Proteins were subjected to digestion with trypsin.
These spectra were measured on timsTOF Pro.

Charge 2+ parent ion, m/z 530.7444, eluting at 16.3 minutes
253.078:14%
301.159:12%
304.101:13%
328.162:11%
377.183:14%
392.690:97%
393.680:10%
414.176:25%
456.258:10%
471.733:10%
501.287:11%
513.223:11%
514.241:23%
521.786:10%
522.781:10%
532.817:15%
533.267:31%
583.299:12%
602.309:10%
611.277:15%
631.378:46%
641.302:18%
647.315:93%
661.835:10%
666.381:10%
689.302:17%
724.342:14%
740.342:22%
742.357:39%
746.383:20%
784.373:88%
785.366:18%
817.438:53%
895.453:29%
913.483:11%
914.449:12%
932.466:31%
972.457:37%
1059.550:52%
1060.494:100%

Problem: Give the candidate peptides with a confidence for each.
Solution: FEHNITYH (confidence 99%)

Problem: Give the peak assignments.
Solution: 392.690 -> y6++; 414.176 -> b3+; 533.267 -> y4+; 641.302 -> b5+; 647.315 -> y5+; 724.342 -> b6-H2O+; 742.357 -> b6+; 784.373 -> y6+

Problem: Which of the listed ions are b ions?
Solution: b3, b5 and b6.

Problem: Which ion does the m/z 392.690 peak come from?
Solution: The peak at m/z 392.690 is assigned to y6++, which represents the last 6 residues (HNITYH), charge 2+.

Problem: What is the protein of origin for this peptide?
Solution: Citrate synthase (CCNA_01983, A0A0H3C985), residues 103 to 110.

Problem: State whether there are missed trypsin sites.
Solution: Missed sites: 0.